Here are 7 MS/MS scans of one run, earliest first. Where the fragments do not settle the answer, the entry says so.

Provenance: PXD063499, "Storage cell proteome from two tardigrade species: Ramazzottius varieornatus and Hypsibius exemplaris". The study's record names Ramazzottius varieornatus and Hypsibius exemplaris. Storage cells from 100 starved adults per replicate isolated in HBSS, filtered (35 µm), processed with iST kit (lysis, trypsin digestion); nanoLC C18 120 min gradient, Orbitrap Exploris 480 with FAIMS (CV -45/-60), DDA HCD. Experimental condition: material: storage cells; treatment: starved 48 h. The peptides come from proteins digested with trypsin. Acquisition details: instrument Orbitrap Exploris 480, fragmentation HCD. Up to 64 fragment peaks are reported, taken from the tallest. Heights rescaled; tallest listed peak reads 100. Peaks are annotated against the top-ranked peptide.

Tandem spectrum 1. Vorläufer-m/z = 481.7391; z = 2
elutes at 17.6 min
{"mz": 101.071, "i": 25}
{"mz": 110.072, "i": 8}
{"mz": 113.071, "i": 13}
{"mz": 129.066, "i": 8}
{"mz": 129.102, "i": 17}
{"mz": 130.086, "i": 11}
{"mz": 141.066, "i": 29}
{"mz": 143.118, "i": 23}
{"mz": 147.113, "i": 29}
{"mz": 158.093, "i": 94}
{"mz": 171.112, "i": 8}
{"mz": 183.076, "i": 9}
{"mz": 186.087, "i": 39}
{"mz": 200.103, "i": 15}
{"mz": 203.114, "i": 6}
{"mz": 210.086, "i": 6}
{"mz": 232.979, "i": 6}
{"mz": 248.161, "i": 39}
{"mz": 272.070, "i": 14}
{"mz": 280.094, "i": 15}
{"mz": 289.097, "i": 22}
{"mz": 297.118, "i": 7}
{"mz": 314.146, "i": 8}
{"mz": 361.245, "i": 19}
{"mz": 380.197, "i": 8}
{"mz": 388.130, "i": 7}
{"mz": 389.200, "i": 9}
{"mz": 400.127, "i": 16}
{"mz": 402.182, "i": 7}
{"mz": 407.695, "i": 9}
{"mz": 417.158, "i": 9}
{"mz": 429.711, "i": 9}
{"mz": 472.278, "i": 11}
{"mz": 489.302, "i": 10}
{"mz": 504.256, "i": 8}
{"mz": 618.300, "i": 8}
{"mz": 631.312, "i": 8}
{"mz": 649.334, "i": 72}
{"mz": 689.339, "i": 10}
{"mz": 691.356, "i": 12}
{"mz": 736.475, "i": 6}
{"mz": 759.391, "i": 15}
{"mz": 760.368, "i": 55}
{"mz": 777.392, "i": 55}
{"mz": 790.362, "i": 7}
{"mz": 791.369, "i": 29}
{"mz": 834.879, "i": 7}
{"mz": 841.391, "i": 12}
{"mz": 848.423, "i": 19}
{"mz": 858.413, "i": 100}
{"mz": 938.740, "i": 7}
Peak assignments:
* 101.071 = immonium Q
* 129.102 = y1-18
* 130.086 = y1-17
* 147.113 = y1
* 158.093 = a2
* 186.087 = b2
* 200.103 = int(AQ)
* 248.161 = y2
* 289.097 = int(QC(cam))
* 297.118 = b3-17
* 314.146 = b3
* 361.245 = y3
* 380.197 = y6-18(2+)
* 389.200 = y6(2+)
* 402.182 = int(C(cam)QL)
* 417.158 = int(QC(cam)Q)
* 472.278 = y4-17
* 489.302 = y4
* 649.334 = y5
* 760.368 = y6-17
* 777.392 = y6
* 848.423 = y7
Peptide: NAQC(cam)QLTK - high
Chemical formula: C38H67N13O14S | Explained intensity: 58% | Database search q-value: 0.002 | Organism: Ramazzottius varieornatus | Precursor neutral mass: 961.464 Da

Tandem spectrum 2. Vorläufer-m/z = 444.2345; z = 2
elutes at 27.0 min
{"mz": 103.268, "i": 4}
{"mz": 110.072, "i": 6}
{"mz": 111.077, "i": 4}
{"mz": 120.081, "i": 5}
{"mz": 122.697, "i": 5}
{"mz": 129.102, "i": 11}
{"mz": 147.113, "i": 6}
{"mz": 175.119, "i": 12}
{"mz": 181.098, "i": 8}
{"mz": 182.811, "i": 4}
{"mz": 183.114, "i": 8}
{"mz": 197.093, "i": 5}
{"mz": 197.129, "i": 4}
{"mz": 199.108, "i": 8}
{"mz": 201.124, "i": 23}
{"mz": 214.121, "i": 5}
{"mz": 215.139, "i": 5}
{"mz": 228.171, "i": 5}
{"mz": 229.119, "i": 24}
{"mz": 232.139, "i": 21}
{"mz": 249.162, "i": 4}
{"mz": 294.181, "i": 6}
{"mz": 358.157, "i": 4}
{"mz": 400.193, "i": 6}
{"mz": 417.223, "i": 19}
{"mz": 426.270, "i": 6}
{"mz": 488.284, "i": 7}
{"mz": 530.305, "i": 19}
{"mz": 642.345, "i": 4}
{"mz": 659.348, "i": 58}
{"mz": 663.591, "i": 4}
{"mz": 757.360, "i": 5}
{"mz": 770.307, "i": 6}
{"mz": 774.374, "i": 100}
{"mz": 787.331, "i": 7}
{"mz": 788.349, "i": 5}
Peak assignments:
* 175.119 = y1
* 201.124 = a2
* 229.119 = b2
* 358.157 = b3
* 400.193 = y3-17
* 417.223 = y3
* 530.305 = y4
* 659.348 = y5
* 774.374 = y6
Peptide: IDEINQR - fairly high
Chemical formula: C36H62N12O14 | Explained intensity: 61% | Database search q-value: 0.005 | Organism: Ramazzottius varieornatus | Precursor neutral mass: 886.454 Da

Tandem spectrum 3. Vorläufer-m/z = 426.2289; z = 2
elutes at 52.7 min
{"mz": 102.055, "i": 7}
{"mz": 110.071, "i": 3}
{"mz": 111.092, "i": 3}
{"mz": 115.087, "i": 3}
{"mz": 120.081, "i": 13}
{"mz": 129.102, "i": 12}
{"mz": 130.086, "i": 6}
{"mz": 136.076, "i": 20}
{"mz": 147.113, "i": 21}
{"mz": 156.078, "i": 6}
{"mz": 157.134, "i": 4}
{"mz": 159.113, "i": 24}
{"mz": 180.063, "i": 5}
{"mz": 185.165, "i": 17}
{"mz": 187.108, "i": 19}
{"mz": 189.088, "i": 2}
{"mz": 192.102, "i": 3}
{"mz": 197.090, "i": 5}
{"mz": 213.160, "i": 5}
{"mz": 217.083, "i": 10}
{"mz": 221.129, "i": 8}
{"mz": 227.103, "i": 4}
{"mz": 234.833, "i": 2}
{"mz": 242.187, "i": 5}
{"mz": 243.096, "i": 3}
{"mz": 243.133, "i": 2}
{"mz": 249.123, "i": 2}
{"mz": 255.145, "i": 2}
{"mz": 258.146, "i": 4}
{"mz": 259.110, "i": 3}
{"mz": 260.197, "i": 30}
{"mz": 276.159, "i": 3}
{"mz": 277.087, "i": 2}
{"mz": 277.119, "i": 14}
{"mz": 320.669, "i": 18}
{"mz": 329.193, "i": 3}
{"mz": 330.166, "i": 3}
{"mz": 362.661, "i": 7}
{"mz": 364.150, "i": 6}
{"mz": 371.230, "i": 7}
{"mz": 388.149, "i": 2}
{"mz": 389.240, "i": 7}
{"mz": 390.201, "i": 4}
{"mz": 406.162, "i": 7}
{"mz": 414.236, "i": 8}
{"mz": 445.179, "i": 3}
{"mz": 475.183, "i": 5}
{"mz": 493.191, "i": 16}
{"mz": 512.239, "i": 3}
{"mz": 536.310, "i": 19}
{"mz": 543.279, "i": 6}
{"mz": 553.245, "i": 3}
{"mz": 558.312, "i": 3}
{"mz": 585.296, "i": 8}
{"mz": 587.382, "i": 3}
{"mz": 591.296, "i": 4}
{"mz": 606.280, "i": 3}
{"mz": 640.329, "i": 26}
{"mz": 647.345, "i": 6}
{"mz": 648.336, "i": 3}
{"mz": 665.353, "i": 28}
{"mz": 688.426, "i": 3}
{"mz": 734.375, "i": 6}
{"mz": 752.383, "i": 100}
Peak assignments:
* 102.055 = immonium E
* 120.081 = immonium F
* 129.102 = y1-18
* 130.086 = y1-17
* 147.113 = y1
* 159.113 = a2
* 187.108 = b2
* 189.088 = int(SE-28)
* 217.083 = int(SE)
* 242.187 = y2-18
* 243.133 = int(EL)
* 249.123 = int(EF-28)
* 259.110 = int(EF-18)
* 260.197 = y2
* 277.119 = int(EF)
* 364.150 = int(SEF)
* 371.230 = y3-18
* 388.149 = int(EFE-18)
* 389.240 = y3
* 390.201 = int(FEL)
* 406.162 = int(EFE)
* 493.191 = int(SEFE)
* 536.310 = y4
* 647.345 = y5-18
* 665.353 = y5
* 734.375 = y6-18
* 752.383 = y6
Peptide: VSEFELK - high
Chemical formula: C39H62N8O13 | Explained intensity: 64% | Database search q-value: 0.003 | Organism: Ramazzottius varieornatus | Precursor neutral mass: 850.443 Da

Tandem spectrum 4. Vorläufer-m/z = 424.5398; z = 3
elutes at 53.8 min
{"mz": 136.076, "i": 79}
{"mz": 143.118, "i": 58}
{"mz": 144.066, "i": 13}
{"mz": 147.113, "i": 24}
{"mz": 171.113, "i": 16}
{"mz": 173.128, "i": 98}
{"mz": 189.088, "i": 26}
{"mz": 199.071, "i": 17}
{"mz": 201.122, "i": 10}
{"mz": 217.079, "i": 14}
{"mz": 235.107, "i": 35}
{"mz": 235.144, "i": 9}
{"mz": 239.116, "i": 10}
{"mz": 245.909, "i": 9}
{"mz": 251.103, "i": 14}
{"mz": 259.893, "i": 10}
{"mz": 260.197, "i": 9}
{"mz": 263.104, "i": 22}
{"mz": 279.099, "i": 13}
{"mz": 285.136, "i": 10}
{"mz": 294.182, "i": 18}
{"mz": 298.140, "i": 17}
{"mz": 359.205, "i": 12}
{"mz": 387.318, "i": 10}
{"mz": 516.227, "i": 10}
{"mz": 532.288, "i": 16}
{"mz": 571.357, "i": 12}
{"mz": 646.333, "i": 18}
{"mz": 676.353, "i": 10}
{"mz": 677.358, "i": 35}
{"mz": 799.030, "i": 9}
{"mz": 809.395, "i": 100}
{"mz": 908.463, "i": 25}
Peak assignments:
* 136.076 = immonium Y
* 147.113 = y1
* 173.128 = int(TV-28)
* 201.122 = int(TV)
* 235.107 = a2
* 239.116 = int(TH)
* 263.104 = b2
* 285.136 = int(HF)
* 294.182 = y2
* 532.288 = y4
* 646.333 = y5
* 809.395 = y6
* 908.463 = y7
Peptide: FDTVYNTHFK - high
Chemical formula: C60H82N14O17 | Explained intensity: 59% | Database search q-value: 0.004 | Organism: Ramazzottius varieornatus | Precursor neutral mass: 1270.598 Da

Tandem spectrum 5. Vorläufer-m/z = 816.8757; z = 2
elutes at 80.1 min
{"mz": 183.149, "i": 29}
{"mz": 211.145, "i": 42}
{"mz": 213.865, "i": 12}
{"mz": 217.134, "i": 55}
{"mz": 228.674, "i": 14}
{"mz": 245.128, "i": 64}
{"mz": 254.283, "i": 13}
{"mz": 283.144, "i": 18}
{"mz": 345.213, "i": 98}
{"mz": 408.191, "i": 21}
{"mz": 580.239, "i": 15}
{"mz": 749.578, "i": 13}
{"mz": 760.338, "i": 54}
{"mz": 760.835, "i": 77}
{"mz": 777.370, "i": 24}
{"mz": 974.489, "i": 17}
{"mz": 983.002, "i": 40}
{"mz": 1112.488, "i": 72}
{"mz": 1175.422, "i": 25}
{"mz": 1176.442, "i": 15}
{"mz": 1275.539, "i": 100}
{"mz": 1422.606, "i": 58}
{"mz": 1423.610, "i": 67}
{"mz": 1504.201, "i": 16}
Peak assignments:
* 183.149 = a2
* 211.145 = b2
* 217.134 = int(PF-28)
* 245.128 = int(PF)
* 345.213 = y3
* 408.191 = int(PFY)
* 580.239 = int(PFYGD)
* 760.338 = y13(2+)
* 760.835 = y13(2+) iso1
* 777.370 = y7
* 1112.488 = y10
* 1275.539 = y11
* 1422.606 = y12
* 1423.610 = y12 iso1
Peptide: IPFYGDYTESDPTK - fairly high
Chemical formula: C75H105N15O26 | Explained intensity: 81% | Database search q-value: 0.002 | Precursor neutral mass: 1631.737 Da

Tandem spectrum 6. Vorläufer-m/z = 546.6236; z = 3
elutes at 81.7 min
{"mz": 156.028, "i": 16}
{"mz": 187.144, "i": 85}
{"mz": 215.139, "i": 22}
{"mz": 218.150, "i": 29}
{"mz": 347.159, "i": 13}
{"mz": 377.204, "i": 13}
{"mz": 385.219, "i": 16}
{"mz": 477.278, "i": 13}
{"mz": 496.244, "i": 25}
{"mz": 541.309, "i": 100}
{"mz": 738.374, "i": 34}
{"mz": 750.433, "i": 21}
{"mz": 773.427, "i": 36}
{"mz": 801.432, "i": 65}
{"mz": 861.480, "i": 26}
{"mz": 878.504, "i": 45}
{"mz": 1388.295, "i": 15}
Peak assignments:
* 218.150 = y2
* 385.219 = b3
* 496.244 = y4
* 541.309 = b5
* 738.374 = y6
* 801.432 = b7
Peptide: RLDVGPYVELYDAK - fairly high
Chemical formula: C75H116N18O23 | Explained intensity: 47% | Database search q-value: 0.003 | Organism: Ramazzottius varieornatus | Precursor neutral mass: 1636.849 Da

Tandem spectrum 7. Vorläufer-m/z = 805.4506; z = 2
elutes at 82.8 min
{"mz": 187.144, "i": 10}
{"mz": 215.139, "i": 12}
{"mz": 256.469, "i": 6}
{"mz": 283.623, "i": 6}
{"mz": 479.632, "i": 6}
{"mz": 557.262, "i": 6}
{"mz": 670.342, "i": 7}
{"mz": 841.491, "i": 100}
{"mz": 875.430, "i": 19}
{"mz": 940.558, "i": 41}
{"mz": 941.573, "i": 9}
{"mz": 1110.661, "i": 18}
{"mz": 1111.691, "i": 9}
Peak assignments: no assignments
Peptide: unknown
Precursor neutral mass: 1608.887 Da